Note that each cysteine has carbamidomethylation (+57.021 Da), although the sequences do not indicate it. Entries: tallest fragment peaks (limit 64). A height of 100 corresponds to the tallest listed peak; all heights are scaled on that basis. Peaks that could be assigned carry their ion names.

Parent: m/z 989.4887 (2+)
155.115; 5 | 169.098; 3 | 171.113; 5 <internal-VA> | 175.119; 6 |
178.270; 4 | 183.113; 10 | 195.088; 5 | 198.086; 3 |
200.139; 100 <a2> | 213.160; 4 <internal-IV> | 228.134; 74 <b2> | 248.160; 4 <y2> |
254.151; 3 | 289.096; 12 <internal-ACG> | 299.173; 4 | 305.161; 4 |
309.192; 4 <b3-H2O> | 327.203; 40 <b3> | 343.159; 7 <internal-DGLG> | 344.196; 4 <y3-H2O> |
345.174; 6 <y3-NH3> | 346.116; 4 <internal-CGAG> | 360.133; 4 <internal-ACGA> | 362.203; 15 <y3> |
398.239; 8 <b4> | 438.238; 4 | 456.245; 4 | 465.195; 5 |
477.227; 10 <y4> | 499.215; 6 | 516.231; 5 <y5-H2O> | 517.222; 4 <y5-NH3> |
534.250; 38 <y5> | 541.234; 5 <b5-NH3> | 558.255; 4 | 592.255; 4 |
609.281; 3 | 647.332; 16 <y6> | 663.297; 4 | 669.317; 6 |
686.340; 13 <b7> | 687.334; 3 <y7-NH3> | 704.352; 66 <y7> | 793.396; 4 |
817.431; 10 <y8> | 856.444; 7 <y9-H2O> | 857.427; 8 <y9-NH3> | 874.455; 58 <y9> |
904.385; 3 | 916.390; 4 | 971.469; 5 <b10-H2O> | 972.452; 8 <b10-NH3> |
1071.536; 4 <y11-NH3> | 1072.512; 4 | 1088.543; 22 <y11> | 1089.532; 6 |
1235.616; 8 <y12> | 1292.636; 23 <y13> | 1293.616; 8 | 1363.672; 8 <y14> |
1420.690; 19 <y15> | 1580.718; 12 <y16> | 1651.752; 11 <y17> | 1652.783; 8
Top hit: NIVACGAGFVDGLGLGDNTK (firm)
PTMs: only the fixed ones
Formula: C84H136N24O29S
Calculated monoisotopic mass: 1976.9626 Da
Explained intensity: 84%
Bond coverage: 16 of 19
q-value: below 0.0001
Neutral mass: 1976.963 Da

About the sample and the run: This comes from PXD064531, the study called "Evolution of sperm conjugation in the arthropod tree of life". Recorded for this sample: organism: Cuerna striata; material: spermatostyles (pooled from several males); extract: SDS-PAGE gel slice, in-gel tryptic digest; fraction: gel slice 2. Proteolytic enzyme: trypsin. The instrument in this experiment was Orbitrap Fusion Lumos.